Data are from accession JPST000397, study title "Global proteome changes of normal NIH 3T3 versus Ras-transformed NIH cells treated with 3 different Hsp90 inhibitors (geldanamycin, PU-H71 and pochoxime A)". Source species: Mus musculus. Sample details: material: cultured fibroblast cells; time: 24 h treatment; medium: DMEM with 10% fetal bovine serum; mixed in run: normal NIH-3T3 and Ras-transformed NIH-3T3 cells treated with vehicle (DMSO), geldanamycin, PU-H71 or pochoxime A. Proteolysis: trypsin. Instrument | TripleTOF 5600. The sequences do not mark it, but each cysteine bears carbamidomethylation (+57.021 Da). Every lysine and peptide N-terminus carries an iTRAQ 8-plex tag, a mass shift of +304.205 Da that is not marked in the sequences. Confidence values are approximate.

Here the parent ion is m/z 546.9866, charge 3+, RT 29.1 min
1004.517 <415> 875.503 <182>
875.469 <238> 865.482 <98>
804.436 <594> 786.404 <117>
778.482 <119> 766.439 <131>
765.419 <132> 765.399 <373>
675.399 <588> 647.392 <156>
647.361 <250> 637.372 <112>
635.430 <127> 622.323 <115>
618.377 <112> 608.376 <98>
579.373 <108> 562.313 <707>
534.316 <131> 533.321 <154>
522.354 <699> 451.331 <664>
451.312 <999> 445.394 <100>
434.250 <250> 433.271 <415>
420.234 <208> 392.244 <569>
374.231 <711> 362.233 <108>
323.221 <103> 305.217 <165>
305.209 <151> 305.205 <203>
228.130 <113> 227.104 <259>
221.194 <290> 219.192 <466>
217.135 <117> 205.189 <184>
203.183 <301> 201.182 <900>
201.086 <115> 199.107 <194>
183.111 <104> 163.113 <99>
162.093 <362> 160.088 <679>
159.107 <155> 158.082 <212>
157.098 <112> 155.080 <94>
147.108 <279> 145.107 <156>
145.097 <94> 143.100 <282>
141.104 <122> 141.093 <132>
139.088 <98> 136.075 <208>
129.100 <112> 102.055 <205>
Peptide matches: {"QELEAELAK": "99%"}
Modified residues: only the fixed ones | Formula: C58[13C]14H123N17[15N]2O23 | Monoisotopic mass: 1637.9450 Da | Matched intensity: 36% | Source protein: Plectin (Plec, Q9QXS1) | Organism: Mus musculus | Measured neutral mass: 1637.938 Da | Order not shown by the fragments: none
Peak assignments: 102.055 [imm. E], 305.209 [tag ion], 374.231 [y4-NH3(2+)], 433.271 [b1], 451.312 [y1], 522.354 [y2], 534.316 [a2], 562.313 [b2], 635.430 [y3], 647.392 [a3], 675.399 [b3], 804.436 [b4], 875.469 [b5], 1004.517 [b6]